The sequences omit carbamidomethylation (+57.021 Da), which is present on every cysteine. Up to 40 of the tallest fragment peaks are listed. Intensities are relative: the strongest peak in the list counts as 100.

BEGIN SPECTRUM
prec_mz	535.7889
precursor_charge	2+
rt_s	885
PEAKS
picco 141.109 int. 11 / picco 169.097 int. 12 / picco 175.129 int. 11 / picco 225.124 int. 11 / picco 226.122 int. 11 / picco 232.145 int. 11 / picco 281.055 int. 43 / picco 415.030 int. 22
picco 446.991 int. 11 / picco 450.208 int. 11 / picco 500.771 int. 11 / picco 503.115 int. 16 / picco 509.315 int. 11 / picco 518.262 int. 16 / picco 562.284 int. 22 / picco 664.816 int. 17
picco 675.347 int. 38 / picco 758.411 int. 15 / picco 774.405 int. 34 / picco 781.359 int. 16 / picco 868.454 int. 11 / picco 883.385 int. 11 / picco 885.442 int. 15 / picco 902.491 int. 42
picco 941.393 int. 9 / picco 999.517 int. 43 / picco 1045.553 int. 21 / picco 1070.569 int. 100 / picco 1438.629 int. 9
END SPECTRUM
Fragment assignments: 169.097 b2, 509.315 b5, 562.284 y4, 675.347 y5, 774.405 y6, 885.442 y7-NH3, 902.491 y7, 999.517 y8, 1070.569 p
Proposed peptide: APQVLYSHR (confidence 99%)
PTMs: none | Elemental formula: C48H75N15O13 | Theoretical neutral mass: 1069.5669 Da | Mass error: -3.4 ppm | Intensity explained: 52% | Neutral mass: 1069.563 Da

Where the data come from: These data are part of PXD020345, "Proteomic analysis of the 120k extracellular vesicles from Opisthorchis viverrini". The material is from Opisthorchis viverrini. Sample details: material: 120k extracellular vesicles from adult worm excretory/secretory products; medium: RPMI 1640 with 1% glucose; extract: intravesicular cargo proteins (sonication release); fraction: gel slice 4. The proteins were cleaved with trypsin. What were the spectra measured on? TripleTOF 6600.